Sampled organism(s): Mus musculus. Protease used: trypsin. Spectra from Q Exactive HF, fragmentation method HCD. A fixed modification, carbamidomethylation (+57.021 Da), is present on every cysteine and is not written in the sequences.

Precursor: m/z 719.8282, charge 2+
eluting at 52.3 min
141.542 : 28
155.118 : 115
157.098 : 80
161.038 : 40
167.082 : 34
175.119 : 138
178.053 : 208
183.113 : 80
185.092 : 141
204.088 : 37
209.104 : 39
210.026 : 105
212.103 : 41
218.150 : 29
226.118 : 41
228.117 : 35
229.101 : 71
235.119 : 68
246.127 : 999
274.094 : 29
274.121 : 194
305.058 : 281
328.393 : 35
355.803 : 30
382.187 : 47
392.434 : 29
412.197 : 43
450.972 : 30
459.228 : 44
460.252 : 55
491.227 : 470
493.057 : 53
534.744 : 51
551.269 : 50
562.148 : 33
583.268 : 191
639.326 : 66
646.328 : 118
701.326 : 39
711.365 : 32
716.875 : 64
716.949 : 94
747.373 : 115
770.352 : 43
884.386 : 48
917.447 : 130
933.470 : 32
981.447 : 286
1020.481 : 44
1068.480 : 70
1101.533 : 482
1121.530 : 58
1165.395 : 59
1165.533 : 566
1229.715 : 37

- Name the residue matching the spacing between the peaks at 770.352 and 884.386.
  The gap comes to 114.034. The residue that fits is asparagine (N), residue mass 114.043.

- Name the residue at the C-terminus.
  Arginine (R)

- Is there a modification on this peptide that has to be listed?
  Yes. On the peptide: oxidation on M8.

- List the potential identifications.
  CLPSPNYM[+15.9949]VADR
Confidence: 0.99

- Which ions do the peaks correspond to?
  - int PS-CO, 157.098
- int PS-H2O, 167.082
- y1, 175.119
- int PS, 185.092
- int PN, 212.103
- a2, 246.127
- b2, 274.121
- y8-CH4SO++, 459.228
- y4, 460.252
- y8++, 491.227
- y9++, 534.744
- y10-CH4SO++, 551.269
- y10++, 583.268
- y6, 770.352
- y7, 884.386
- y8-CH4SO, 917.447
- y8, 981.447
- y9, 1068.480
- y10-CH4SO, 1101.533
- y10, 1165.533

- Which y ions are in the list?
  y1, y4, y6, y7, y8, y9 and y10.

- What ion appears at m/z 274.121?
  m/z 274.121 is due to b2, that is, the first 2 residues (CL), charge 1+.

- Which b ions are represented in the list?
  b2.